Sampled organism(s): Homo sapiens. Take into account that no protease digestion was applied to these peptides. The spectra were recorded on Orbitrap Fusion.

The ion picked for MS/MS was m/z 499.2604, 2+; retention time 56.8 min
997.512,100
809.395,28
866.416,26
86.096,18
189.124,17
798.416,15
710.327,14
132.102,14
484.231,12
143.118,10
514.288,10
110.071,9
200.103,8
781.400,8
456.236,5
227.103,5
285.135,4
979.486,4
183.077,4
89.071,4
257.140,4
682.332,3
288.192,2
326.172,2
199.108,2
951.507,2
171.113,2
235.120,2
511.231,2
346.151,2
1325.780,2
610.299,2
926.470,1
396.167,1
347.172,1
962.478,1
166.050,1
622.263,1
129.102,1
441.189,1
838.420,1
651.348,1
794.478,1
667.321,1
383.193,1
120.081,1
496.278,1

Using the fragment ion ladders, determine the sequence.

Precursor m/z 499.2604, charge 2+, neutral mass 996.506 Da.

Beginning at water plus a proton (19.018), read the y ions from the C-terminus:
y1 132.102: +113.084 = L/I
y2 189.124: +57.022 = G
y3 288.192: +99.068 = V
y5 514.288: +226.096 = a gap, perhaps E + P
y6 651.348: +137.060 = H
y7 798.416: +147.068 = F
y8 926.470: +128.054 = Q
Interval from the last y ion to the full peptide (MH+): 71.04 = A

Series: b; read from: N-terminus; start: a proton (1.007):
b2 200.103: +199.096 = a gap, perhaps A + Q
b3 347.172: +147.069 = F
b4 484.231: +137.059 = H
b6 710.327: +226.096 = a gap, perhaps E + P
b7 809.395: +99.068 = V
b8 866.416: +57.021 = G
From the last b ion to the whole peptide (MH+, less water): 113.09 = L/I

From these steps alone: AQFH[226.096 Da]VGL. Mass does not tell L from I, so L stands for either.

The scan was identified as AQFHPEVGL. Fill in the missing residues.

PE weighs 226.095, for the gap of 226.096.
Whole peptide: calculated 996.503 Da, measured 996.506.

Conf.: 0.99
Fragment assignments:
132.102  y1
189.124  y2
288.192  y3
514.288  y5
651.348  y6
798.416  y7
926.470  y8
200.103  b2
347.172  b3
484.231  b4
710.327  b6
809.395  b7
866.416  b8
171.113  y2-H2O
496.278  y5-H2O
183.077  b2-NH3
456.236  a4
682.332  a6
781.400  a7
838.420  a8
997.512  precursor
199.108  int. PE-CO
227.103  int. PE
235.120  int. HP
257.140  int. FH-CO
285.135  int. FH
326.172  int. PEV
383.193  int. PEVG
511.231  int. FHPE
86.096  imm. L/I
110.071  imm. H
120.081  imm. F